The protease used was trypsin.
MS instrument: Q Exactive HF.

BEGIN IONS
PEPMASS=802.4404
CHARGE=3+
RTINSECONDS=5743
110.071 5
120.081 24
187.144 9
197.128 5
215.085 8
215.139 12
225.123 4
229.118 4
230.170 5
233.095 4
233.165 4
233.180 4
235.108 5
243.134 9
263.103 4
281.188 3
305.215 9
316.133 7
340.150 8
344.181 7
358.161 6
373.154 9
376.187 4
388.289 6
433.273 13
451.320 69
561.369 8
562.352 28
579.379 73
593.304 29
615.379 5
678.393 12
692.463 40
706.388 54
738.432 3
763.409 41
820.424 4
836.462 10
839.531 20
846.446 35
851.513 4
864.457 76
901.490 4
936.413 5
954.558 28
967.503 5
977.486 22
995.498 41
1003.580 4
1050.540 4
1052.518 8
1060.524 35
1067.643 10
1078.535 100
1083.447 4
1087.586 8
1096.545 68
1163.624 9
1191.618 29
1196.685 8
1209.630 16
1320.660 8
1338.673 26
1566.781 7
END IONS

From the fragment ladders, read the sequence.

Neutral precursor mass: 2404.299 Da, from m/z 802.4404 at charge 3+.

y ladder, read from the C-terminal end, beginning with water plus a proton (19.018):
y1 451.320: +432.302 = K(+304.21)
y2 579.379: +128.059 = Q
y3 692.463: +113.084 = L/I
y4 839.531: +147.068 = F
y5 954.558: +115.027 = D
y6 1067.643: +113.085 = L/I
y7 1196.685: +129.042 = E
Remaining mass between the last y ion and MH+: 1208.62 = a gap of unknown composition

The b ladder begins at 1.007 (a proton) and is read from the N-terminus:
b1 433.273: +432.266 = Q with the terminal +304.21
b2 593.304: +160.031 = C(+57.02)
b3 706.388: +113.084 = L/I
b4 763.409: +57.021 = G
b5 864.457: +101.048 = T
b6 995.498: +131.041 = M
b7 1096.545: +101.047 = T
b8 1209.630: +113.085 = L/I
b9 1338.673: +129.043 = E
b11 1566.781: +228.108 = a gap (could be D + L/I, or E + V, or M + P, in either order)

The matching peptide is (tmtpro)-QC(cam)IGTMTIEIDFLQK(tmtpro); 2404.299 Da is its calculated mass. The mass differences alone cannot distinguish L from I.

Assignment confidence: 99%
Labelled peaks:
120.08  immonium F
187.14  TI-CO internal
197.13  TI-H2O internal
215.09  TM-H2O internal
215.14  TI internal
225.12  IE-H2O internal
229.12  ID internal
233.10  TM internal
235.11  DF-CO internal
243.13  IE internal
263.10  DF internal
305.22  tag ion
340.15  EID-H2O internal
344.18  TIE internal
358.16  EID internal
376.19  IDF internal
433.27  b1
451.32  y1
561.37  y2-H2O
562.35  y2-NH3
579.38  y2
593.30  b2
678.39  a3
692.46  y3
706.39  b3
763.41  b4
836.46  a5
839.53  y4
846.45  b5-H2O
864.46  b5
954.56  y5
967.50  a6
977.49  b6-H2O
995.50  b6
1067.64  y6
1078.54  b7-H2O
1096.55  b7
1191.62  b8-H2O
1196.69  y7
1209.63  b8
1320.66  b9-H2O
1338.67  b9
1566.78  b11